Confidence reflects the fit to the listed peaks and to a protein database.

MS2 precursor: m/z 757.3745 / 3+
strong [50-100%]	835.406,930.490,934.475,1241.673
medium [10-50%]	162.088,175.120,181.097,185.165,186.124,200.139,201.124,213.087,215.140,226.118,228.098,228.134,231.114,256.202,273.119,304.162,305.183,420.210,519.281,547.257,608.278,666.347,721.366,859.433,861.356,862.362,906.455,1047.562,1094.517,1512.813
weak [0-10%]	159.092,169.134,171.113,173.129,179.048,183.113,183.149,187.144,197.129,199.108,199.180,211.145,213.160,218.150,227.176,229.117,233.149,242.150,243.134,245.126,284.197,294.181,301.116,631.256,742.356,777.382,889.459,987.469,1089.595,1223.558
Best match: [+57.0215]-LGEHNINVLEGNEQFVDSAK - moderate, 80%
Neutral mass: 2269.102 Da
Explained peaks: 218.15 [y2]; 305.18 [y3]; 420.21 [y4]; 519.28 [y5]; 666.35 [y6]; 1094.52 [y10]; 1223.56 [y11]; 171.11 [b1]; 228.13 [b2]; 608.28 [b5]; 721.37 [b6]; 835.41 [b7]; 934.48 [b8]; 1047.56 [b9]; 201.12 [y2-17]; 777.38 [y7-17]; 200.14 [a2]; 301.12 [internal EGN]

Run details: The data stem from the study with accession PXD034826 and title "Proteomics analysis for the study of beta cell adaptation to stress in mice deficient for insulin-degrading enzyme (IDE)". Species of origin: Mus musculus. Sample conditions: strain: NOD; material: pancreatic islets. Protein cleavage by trypsin. For these measurements the instrument was timsTOF. Fragment m/z values are singly charged equivalents where a charge could be assigned, and as recorded otherwise.